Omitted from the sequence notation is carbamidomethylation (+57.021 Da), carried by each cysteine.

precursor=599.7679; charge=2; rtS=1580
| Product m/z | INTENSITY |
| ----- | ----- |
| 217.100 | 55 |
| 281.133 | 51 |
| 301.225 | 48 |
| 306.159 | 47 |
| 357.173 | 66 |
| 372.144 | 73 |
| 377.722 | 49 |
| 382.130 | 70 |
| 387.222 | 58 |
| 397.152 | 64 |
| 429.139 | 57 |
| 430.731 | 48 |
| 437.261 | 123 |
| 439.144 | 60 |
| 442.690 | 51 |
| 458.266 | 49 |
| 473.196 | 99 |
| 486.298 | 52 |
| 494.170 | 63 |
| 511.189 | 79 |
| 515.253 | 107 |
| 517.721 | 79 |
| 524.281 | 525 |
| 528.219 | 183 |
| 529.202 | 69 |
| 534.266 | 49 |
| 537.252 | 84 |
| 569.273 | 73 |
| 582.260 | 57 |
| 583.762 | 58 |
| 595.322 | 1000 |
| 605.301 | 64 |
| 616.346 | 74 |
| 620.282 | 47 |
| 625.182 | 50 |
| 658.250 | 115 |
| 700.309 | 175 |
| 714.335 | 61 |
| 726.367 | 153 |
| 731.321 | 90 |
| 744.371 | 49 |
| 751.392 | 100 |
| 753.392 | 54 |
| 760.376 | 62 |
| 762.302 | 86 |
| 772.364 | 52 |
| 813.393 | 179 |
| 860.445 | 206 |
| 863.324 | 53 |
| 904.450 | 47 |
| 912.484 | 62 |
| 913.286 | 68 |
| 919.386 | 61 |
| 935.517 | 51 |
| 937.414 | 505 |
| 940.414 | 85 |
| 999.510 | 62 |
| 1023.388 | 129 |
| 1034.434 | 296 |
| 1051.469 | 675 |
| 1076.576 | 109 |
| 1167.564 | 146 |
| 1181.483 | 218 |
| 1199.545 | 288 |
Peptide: FND[-18.0106]NMASYVR, probability 90%
Elemental formula: C52H75N15O16S; Calculated mass: 1197.5237 Da; Matched intensity: 41%; Species: Flavobacterium johnsoniae
Marked peaks:
517.721  y9-NH3++
524.281  y4
595.322  y5
726.367  y6
762.302  b7
937.414  y8
1034.434  y9-NH3
1051.469  y9

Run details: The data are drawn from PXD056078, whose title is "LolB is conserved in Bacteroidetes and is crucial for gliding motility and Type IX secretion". Organism(s): Flavobacterium johnsoniae. Proteolytic enzyme: trypsin. Data acquired on timsTOF Pro.